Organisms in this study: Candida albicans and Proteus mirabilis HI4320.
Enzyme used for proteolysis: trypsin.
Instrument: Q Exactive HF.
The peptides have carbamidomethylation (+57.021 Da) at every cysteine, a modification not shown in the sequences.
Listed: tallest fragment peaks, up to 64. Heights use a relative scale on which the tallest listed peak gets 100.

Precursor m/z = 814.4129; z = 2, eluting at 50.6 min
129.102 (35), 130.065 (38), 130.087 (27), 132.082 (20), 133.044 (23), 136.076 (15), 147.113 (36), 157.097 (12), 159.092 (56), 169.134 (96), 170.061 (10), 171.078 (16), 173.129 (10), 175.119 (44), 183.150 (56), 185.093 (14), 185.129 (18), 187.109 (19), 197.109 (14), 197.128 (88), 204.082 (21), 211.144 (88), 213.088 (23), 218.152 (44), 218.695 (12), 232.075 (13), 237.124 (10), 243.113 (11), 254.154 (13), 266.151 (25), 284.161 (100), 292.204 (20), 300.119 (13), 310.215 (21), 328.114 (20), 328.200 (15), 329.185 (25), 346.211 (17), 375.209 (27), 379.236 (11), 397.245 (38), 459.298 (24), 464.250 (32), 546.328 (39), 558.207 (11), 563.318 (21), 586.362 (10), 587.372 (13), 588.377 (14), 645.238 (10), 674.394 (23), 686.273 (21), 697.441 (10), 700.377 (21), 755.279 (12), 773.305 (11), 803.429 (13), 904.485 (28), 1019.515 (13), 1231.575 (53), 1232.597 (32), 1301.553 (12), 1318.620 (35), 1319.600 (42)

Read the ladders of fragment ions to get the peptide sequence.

Precursor (2+) at m/z 814.4129: neutral mass 1626.811 Da.

Series: y; read from: C-terminus; start: water plus a proton (19.018):
y1 147.113: +128.095 = K
y2 218.152: +71.039 = A
y3 346.211: +128.059 = Q
y4 459.298: +113.087 = L/I
y5 546.328: +87.030 = S
y6 674.394: +128.066 = Q
y7 803.429: +129.035 = E
y8 904.485: +101.056 = T
y9 1019.515: +115.030 = D
y11 1231.575: +212.060 = a gap that could be D + P
y12 1318.620: +87.045 = S
Between the last y ion and the whole peptide (MH+): 309.20 = a gap (residues unknown)

b series from the N-terminal end, starting value H+ (1.007):
b2 211.144: +210.137 = a gap that could be L/I + P
b3 310.215: +99.071 = V
b4 397.245: +87.030 = S

What the steps support is <210.137>VS<212.060>DTEQSLQAK; they leave the rest open. Mass does not tell L from I, so L stands for either.

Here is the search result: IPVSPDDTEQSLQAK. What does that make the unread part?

210.137 Da is IP, whose residues add up to 210.137.
212.060 Da is PD, whose residues add up to 212.080.
Its calculated mass is 1626.810 Da, and the precursor gives 1626.811.

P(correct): 99%
Peak annotations: y1-H2O at 129.10; y1-NH3 at 130.09; y1 at 147.11; a2 at 183.15; b2 at 211.14; y2 at 218.15; int(PVS-H2O) at 266.15; int(PVS) at 284.16; b3-H2O at 292.20; int(SPD) at 300.12; b3 at 310.22; int(PDD) at 328.11; y3-H2O at 328.20; y3-NH3 at 329.19; y3 at 346.21; b4-H2O at 379.24; b4 at 397.25; y4 at 459.30; y5 at 546.33; int(PDDTE) at 558.21; y6 at 674.39; y7 at 803.43; y8 at 904.49; y9 at 1019.52; y11 at 1231.58; y12 at 1318.62